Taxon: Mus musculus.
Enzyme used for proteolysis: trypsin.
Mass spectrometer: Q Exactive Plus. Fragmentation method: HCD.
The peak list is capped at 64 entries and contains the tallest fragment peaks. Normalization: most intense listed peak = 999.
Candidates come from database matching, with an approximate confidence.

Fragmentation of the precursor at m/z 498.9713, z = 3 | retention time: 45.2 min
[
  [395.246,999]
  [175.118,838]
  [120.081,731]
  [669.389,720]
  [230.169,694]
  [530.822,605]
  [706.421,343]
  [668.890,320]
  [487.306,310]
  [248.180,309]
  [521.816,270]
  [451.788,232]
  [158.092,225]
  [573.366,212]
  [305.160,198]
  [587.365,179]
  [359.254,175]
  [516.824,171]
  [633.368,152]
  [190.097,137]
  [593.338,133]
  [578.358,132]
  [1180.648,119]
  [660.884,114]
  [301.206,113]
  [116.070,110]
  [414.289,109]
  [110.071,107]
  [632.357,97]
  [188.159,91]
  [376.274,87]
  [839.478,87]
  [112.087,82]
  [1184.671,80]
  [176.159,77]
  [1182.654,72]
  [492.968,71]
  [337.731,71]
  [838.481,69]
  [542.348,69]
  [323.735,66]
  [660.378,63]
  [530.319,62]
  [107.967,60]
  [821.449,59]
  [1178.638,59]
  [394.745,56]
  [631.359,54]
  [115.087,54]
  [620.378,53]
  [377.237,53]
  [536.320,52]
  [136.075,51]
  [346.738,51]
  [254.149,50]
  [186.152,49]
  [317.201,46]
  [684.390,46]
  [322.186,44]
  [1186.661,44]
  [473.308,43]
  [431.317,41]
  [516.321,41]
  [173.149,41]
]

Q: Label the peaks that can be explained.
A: 395.246 = b3++; 175.118 = y1+; 120.081 = F immonium; 230.169 = cleaved tag; 530.822 = b6++; 706.421 = y6+; 487.306 = b5++; 521.816 = b6-H2O++; 451.788 = b4++; 158.092 = y1-NH3+; 305.160 = y2-NH3+; 587.365 = b7++; 593.338 = y5+; 578.358 = b7-H2O++; 112.087 = R-NH3 immonium; 492.968 = prec-H2O+++; 337.731 = b2++; 821.449 = y7+; 317.201 = b1+; 322.186 = y2+

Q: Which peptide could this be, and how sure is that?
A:
#1 [+229.1629]-SK[+229.1629]DIASLFR [99%]

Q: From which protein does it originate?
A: Phosphoinositide 3-kinase regulatory subunit 4 (Pik3r4, Q8VD65), residues 735 to 743.